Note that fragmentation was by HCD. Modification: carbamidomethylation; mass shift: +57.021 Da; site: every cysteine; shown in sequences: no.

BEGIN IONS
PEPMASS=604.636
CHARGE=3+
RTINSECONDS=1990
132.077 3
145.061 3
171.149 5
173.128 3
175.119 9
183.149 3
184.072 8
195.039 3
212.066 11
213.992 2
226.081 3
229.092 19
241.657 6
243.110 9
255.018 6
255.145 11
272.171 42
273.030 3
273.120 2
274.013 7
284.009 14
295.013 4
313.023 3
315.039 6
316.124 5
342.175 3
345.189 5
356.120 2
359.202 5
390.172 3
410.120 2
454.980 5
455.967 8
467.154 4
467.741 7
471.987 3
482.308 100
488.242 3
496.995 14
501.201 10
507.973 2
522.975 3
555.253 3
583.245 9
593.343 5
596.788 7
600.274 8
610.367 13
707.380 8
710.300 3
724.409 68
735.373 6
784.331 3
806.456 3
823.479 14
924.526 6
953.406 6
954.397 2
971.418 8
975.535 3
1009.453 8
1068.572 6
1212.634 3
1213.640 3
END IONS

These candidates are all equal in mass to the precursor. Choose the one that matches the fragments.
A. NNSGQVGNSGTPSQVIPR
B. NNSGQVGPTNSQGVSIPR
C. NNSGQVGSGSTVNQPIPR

NNSGQVGSGSTVNQPIPR (C). b and y ion matches: 7 for A, 7 for B and 14 for C.

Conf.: confident
Explained peaks: y1 = 175.119, y2 = 272.171, y4 = 482.308, y4²⁺ = 241.657, y5 = 610.367, y6 = 724.409, y7 = 823.479, y8 = 924.526, y10 = 1068.572, y12 = 1212.634, b2 = 229.092, b3 = 316.124, b5 = 501.201, b6 = 600.274, y2-NH3 = 255.145, y5-NH3 = 593.343, y6-NH3 = 707.380, y7-NH3 = 806.456, b2-NH3 = 212.066, b4-NH3 = 356.120, b6-NH3 = 583.245, b11-H2O = 971.418, SG internal = 145.061, NQ internal = 243.110, SGQ internal = 273.120, VNQ internal = 342.175, y12 M+1 = 1213.640